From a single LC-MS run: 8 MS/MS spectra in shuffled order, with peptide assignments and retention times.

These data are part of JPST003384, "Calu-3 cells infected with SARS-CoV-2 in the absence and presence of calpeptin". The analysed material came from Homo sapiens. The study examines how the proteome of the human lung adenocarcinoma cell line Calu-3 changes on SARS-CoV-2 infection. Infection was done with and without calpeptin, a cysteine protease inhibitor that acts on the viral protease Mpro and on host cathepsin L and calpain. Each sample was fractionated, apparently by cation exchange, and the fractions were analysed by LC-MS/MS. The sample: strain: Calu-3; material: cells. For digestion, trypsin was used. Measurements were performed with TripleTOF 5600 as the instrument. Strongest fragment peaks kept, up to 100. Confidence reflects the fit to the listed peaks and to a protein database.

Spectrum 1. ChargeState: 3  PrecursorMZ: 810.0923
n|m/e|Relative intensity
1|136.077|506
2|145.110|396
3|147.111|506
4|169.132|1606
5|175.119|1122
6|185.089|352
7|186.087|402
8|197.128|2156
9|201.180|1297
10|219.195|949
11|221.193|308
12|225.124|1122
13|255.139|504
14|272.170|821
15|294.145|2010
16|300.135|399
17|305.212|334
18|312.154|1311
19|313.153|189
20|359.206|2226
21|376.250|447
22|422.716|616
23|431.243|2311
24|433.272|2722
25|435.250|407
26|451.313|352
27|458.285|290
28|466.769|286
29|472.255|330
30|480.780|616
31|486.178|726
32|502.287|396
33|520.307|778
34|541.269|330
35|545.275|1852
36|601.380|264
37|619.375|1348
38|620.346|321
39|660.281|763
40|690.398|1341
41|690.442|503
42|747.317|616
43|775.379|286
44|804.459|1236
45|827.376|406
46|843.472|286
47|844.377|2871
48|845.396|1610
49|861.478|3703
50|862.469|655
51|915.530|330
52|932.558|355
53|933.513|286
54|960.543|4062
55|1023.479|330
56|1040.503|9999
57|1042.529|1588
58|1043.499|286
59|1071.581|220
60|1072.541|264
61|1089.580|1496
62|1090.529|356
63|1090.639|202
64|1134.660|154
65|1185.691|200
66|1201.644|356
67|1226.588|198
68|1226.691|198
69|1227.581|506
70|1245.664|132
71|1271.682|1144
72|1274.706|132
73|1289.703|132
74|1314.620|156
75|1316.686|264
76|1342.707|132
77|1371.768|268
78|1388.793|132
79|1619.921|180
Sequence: (+304.21)-QSVANGVEISVPVPSDADSPR
Estimated confidence: very high
Other possibilities: -
Labelled peaks: 175.119 = y(1) | 272.170 = y(2) | 359.206 = y(3) | 545.275 = y(5) | 747.317 = y(7) | 844.377 = y(8) | 1040.503 = y(10) | 1226.588 = y(12) | 433.272 = b(1) | 520.307 = b(2) | 619.375 = b(3) | 690.398 = b(4) | 804.459 = b(5) | 861.478 = b(6) | 960.543 = b(7) | 1089.580 = b(8) | 1289.703 = b(10) | 1388.793 = b(11) | 1023.479 = y(10)-NH3 | 502.287 = b(2)-H2O | 843.472 = b(6)-H2O | 1071.581 = b(8)-H2O | 1072.541 = b(8)-NH3 | 1271.682 = b(10)-H2O | 1371.768 = b(11)-NH3 | 169.132 = int. VP-CO | 186.087 = int. AN | 197.128 = int. VP | 305.212 = tag ion
RT (min): 47.3

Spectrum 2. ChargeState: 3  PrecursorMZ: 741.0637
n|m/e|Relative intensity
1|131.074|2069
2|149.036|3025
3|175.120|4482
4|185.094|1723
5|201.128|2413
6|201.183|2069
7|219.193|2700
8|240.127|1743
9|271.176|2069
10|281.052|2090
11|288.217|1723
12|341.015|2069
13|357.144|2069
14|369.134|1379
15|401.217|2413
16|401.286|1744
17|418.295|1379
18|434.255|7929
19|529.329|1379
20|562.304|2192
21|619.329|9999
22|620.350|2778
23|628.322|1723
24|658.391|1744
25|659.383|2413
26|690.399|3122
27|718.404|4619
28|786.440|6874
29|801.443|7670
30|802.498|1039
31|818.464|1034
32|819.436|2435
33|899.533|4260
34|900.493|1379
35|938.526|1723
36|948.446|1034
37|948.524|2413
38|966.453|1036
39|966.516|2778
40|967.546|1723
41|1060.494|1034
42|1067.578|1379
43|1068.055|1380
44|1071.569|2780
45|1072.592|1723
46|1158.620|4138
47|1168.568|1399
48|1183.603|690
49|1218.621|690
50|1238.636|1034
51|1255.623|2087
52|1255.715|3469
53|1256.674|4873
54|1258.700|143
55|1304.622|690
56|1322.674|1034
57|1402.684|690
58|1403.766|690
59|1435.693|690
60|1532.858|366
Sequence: (+304.21)-EQGVTFPSGDIQEQLIR
Estimated confidence: very high
Other possibilities: -
Labelled peaks: 175.120 = y(1) | 401.286 = y(3) | 658.391 = y(5) | 786.440 = y(6) | 899.533 = y(7) | 1071.569 = y(9) | 1158.620 = y(10) | 434.255 = b(1) | 562.304 = b(2) | 619.329 = b(3) | 718.404 = b(4) | 819.436 = b(5) | 966.516 = b(6) | 1322.674 = b(10) | 271.176 = y(2)-NH3 | 1238.636 = y(11)-NH3 | 801.443 = b(5)-H2O | 948.524 = b(6)-H2O | 1304.622 = b(10)-H2O | 938.526 = a(6) | 185.094 = int. PS
RT (min): 51.8

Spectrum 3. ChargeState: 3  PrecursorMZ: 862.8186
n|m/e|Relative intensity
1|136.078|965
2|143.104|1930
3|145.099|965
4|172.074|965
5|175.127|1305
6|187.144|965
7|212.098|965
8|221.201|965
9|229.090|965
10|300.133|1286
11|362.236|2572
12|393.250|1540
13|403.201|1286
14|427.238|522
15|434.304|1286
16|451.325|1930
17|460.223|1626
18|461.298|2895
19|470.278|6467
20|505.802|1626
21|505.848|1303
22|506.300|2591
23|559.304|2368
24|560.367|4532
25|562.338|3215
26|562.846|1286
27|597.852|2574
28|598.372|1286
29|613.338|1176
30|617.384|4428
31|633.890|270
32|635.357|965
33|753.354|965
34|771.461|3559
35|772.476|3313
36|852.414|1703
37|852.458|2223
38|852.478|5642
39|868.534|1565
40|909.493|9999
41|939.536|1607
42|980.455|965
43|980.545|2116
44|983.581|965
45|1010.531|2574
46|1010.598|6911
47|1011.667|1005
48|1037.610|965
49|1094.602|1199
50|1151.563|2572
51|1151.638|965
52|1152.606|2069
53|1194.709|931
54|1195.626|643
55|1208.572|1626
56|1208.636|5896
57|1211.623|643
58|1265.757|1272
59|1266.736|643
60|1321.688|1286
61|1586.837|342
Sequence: (+304.21)-GVVGPGPAAIAALGGGGAGPPVVGGGGGR
Estimated confidence: very high
Other possibilities: -
Labelled peaks: 403.201 = y(5) | 460.223 = y(6) | 559.304 = y(7) | 852.478 = y(10) | 909.493 = y(11) | 980.545 = y(12) | 1208.636 = y(16) | 1321.688 = y(17) | 362.236 = b(1) | 461.298 = b(2) | 560.367 = b(3) | 617.384 = b(4) | 771.461 = b(6) | 868.534 = b(7) | 1010.598 = b(9) | 1194.709 = b(11) | 1265.757 = b(12) | 172.074 = int. GGG | 393.250 = int. PPVV
RT (min): 53.6

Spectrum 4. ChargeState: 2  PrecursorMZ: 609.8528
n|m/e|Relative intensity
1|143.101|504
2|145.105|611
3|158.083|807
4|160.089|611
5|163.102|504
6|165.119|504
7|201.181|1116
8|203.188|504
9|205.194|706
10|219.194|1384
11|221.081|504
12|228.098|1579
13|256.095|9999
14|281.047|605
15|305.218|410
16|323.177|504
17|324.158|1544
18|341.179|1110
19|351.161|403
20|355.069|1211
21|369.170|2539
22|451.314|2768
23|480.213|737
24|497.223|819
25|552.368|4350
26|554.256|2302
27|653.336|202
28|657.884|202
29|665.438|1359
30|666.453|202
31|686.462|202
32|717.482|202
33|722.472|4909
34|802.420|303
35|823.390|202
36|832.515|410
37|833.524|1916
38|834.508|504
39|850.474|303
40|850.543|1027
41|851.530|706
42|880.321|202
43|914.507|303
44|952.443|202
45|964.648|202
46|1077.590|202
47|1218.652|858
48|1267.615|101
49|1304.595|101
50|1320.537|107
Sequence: (+42.01)-MRHSLTK(+304.21)
Estimated confidence: high
Other possibilities: -
Labelled peaks: 451.314 = y(1) | 552.368 = y(2) | 665.438 = y(3) | 554.256 = b(4)
RT (min): 35.9

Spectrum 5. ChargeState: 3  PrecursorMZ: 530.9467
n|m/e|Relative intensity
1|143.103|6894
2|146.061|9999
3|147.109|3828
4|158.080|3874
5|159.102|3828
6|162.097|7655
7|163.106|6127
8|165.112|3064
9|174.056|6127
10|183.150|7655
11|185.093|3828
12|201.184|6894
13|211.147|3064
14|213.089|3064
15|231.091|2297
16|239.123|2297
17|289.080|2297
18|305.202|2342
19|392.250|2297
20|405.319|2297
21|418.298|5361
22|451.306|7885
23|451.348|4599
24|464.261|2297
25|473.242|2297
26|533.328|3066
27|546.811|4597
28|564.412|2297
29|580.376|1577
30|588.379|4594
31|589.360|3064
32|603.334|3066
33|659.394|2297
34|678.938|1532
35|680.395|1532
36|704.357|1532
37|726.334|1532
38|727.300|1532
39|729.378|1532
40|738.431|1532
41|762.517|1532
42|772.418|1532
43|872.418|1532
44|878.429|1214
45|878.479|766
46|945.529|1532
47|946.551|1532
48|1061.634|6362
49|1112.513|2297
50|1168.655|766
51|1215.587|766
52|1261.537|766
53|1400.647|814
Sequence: (+42.01)-MDPLFQQTHK(+304.21)
Estimated confidence: very high
Other possibilities: -
Labelled peaks: 451.306 = y(1) | 588.379 = y(2) | 945.529 = y(5) | 546.811 = y(6)++ | 603.334 = y(7)++ | 174.056 = b(1) | 289.080 = b(2) | 464.261 = y(5)-H2O++ | 146.061 = a(1)
RT (min): 46.5

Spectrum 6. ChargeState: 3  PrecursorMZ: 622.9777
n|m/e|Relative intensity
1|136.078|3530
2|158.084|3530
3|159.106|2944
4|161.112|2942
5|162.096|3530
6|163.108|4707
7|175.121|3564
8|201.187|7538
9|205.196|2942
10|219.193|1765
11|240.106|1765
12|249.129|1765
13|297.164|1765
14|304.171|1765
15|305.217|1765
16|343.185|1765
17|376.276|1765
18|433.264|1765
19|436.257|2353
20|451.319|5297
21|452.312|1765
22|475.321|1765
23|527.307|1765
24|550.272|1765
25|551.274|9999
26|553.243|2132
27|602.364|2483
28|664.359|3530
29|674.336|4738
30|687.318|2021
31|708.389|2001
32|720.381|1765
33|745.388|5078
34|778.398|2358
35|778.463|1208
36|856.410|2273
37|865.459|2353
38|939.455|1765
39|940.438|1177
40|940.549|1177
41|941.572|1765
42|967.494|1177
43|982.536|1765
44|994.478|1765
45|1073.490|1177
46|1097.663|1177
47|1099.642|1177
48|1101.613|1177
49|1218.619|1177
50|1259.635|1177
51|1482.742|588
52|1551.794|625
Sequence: (+304.21)-MDLNSEQAEQLER
Estimated confidence: very high
Other possibilities: -
Labelled peaks: 175.121 = y(1) | 674.336 = y(5) | 745.388 = y(6) | 436.257 = b(1) | 551.274 = b(2) | 664.359 = b(3) | 778.398 = b(4) | 994.478 = b(6) | 856.410 = y(7)-NH3
RT (min): 40.5

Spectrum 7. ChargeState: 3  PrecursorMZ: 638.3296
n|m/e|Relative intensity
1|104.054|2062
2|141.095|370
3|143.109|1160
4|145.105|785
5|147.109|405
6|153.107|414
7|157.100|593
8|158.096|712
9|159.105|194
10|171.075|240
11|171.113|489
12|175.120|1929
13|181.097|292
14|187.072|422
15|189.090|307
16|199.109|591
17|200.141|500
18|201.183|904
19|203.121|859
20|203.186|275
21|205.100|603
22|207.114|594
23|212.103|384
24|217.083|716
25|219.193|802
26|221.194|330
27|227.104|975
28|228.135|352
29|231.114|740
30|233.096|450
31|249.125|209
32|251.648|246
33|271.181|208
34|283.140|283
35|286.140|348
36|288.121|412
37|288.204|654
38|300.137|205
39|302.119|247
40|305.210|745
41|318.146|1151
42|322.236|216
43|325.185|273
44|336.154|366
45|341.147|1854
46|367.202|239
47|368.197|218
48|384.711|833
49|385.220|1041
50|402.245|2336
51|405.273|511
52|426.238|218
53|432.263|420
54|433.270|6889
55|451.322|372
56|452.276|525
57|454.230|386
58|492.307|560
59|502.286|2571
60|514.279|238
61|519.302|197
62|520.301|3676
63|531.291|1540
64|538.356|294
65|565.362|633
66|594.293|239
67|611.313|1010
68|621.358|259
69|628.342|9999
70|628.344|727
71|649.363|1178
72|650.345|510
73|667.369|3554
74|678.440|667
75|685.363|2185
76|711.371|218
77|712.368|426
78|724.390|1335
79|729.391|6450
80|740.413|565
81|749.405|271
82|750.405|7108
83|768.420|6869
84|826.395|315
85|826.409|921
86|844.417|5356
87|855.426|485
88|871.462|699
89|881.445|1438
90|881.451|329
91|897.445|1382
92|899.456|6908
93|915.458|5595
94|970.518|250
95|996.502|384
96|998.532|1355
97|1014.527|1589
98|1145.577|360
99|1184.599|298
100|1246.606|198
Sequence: (+304.21)-QSFTMVADTPENLR
Estimated confidence: very high
Other possibilities: -
Labelled peaks: 175.120 = y(1) | 288.204 = y(2) | 402.245 = y(3) | 531.291 = y(4) | 628.342 = y(5) | 729.391 = y(6) | 844.417 = y(7) | 915.458 = y(8) | 1014.527 = y(9) | 1145.577 = y(10) | 1246.606 = y(11) | 433.270 = b(1) | 520.301 = b(2) | 667.369 = b(3) | 768.420 = b(4) | 899.456 = b(5) | 998.532 = b(6) | 1184.599 = b(8) | 271.181 = y(2)-NH3 | 385.220 = y(3)-NH3 | 611.313 = y(5)-NH3 | 711.371 = y(6)-H2O | 712.368 = y(6)-NH3 | 826.409 = y(7)-H2O | 897.445 = y(8)-H2O | 996.502 = y(9)-H2O | 502.286 = b(2)-H2O | 649.363 = b(3)-H2O | 650.345 = b(3)-NH3 | 750.405 = b(4)-H2O | 881.451 = b(5)-H2O | 405.273 = a(1) | 492.307 = a(2) | 871.462 = a(5) | 171.113 = int. VA | 181.097 = int. TP-H2O | 187.072 = int. AD | 199.109 = int. TP | 200.141 = int. NL-CO | 203.121 = int. MV-CO | 205.100 = int. TM-CO | 217.083 = int. DT | 227.104 = int. PE | 228.135 = int. NL | 231.114 = int. MV | 233.096 = int. TM | 249.125 = int. FT | 286.140 = int. VAD | 288.121 = int. ADT | 318.146 = int. SFT-H2O | 336.154 = int. SFT | 341.147 = int. PEN | 454.230 = int. PENL | 104.054 = immonium M
RT (min): 46.1

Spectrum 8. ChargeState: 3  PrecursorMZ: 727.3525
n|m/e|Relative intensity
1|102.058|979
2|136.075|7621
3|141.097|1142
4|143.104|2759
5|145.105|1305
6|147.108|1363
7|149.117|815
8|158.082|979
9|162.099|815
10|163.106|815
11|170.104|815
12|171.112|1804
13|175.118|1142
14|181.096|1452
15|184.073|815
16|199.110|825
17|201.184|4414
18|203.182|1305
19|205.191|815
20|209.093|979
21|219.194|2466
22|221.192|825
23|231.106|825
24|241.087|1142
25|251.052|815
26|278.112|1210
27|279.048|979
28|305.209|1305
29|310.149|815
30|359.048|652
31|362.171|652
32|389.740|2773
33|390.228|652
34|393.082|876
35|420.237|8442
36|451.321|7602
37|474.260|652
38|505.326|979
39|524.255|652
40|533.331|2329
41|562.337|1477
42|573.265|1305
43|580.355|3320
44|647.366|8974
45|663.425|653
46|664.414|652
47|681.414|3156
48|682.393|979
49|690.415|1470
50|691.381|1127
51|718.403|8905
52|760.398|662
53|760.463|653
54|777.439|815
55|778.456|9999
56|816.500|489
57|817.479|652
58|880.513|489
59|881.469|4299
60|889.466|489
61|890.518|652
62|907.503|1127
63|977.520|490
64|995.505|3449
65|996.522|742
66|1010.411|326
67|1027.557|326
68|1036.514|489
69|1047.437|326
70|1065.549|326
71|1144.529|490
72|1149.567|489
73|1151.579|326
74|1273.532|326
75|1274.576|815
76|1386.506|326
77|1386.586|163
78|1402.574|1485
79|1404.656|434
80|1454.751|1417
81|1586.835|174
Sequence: (+304.21)-DINAYNC(+45.99)EEPTEK(+304.21)
Estimated confidence: very high
Other possibilities: -
Labelled peaks: 451.321 = y(1) | 580.355 = y(2) | 681.414 = y(3) | 778.456 = y(4) | 389.740 = y(4)++ | 907.503 = y(5) | 420.237 = b(1) | 533.331 = b(2) | 647.366 = b(3) | 718.403 = b(4) | 881.469 = b(5) | 995.505 = b(6) | 1144.529 = b(7) | 1273.532 = b(8) | 1402.574 = b(9) | 760.463 = y(4)-H2O | 505.326 = a(2) | 251.052 = int. C(+45.99)E-CO | 278.112 = int. YN | 279.048 = int. C(+45.99)E | 136.075 = immonium Y
RT (min): 42.1